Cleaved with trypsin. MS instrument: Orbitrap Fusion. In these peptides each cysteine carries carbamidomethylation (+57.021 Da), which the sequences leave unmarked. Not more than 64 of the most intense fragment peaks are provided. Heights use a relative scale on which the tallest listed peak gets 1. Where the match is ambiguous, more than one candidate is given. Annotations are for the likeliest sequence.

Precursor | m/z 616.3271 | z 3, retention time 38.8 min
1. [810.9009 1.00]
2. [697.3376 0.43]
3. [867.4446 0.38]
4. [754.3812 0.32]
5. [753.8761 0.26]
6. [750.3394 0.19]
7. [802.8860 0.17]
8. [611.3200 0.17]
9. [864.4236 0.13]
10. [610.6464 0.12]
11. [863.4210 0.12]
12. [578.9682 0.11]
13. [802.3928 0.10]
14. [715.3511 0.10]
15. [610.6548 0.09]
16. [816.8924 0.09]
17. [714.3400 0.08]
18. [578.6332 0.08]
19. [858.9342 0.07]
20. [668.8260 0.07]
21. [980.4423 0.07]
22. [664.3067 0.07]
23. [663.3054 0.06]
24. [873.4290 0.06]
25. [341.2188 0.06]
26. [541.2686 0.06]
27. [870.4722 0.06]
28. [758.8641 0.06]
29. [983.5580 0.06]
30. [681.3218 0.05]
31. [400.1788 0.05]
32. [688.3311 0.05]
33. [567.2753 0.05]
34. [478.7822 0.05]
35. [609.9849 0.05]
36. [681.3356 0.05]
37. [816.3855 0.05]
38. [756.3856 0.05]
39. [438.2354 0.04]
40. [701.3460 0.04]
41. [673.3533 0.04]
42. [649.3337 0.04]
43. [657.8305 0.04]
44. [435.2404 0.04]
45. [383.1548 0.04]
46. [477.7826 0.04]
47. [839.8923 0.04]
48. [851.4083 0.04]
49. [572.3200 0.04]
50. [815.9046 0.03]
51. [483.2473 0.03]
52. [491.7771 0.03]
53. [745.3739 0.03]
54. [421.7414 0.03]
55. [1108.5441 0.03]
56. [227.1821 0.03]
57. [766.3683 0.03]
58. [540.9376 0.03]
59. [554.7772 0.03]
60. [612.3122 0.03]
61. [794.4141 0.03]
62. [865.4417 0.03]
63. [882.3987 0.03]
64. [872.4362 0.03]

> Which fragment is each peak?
[(438.24, "y4"), (567.28, "y5 +E"), (714.34, "y6 +F"), (851.41, "y7 +H"), (980.44, "y8 +E"), (1108.54, "y9 +K"), (554.78, "y9(2+)"), (611.32, "y10(2+) +L"), (668.83, "y11(2+) +D"), (697.34, "y12(2+) +G"), (753.88, "y13(2+) +L"), (810.90, "y14(2+) +N"), (540.94, "y14(3+)"), (867.44, "y15(2+) +L"), (578.63, "y15(3+)"), (341.22, "b3 +ILN"), (688.33, "y12-H2O(2+)"), (745.37, "y13-NH3(2+)"), (802.39, "y14-NH3(2+)"), (858.93, "y15-NH3(2+)"), (610.65, "prec-NH3(3+)"), (400.18, "internal NLGD"), (541.27, "y14(3+) iso1"), (578.97, "y15(3+) iso1"), (754.38, "y13(2+) iso1")]

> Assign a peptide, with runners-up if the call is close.
  ILNLGDLKEHFEGFSK	almost certain, 99%